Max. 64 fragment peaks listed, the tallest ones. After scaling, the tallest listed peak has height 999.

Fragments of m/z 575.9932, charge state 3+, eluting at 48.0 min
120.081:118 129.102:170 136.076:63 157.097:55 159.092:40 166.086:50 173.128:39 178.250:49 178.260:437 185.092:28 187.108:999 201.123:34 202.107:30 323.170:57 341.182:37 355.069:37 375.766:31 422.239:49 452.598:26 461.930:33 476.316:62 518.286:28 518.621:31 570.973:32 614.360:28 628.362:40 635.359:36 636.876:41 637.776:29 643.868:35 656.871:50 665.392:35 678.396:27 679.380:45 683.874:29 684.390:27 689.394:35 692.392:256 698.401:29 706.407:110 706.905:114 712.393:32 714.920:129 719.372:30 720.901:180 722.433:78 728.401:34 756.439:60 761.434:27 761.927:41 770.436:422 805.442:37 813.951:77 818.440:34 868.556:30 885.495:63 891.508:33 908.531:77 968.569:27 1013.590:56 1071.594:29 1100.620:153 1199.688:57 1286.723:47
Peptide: VGPSVSKYPLRNLQPA (high, 99%)
Modified residues: none; Molecular formula: C78H128N22O22; Calculated mass: 1724.9574 Da; Precursor error: +0.2 ppm; Share of listed intensity explained: 52%; Protein match: Fibronectin (FN1, P02751); Taxon: Homo sapiens; Order not shown by the fragments: P3-S4, P9-L13, P15-A16
Labelled peaks:
129.102  a2
136.076  Imm-Y
157.097  b2
185.092  PS internal
187.108  y2
323.170  b4-H2O
341.182  b4
422.239  b5-H2O
643.868  y11++
684.390  y12-H2O++
706.407  b13++
706.905  b13++ M+1
722.433  PLRNLQ internal
728.401  y13-NH3++
761.434  b14-H2O++
761.927  b14-NH3++
770.436  b14++
805.442  y15-NH3++
813.951  y15++
818.440  b8
891.508  y8-NH3
908.531  y8
1071.594  y9
1199.688  y10
1286.723  y11

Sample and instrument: In terms of species, the sample is from Homo sapiens. There was no protease digestion in this experiment. Acquired on Orbitrap Fusion Lumos with HCD.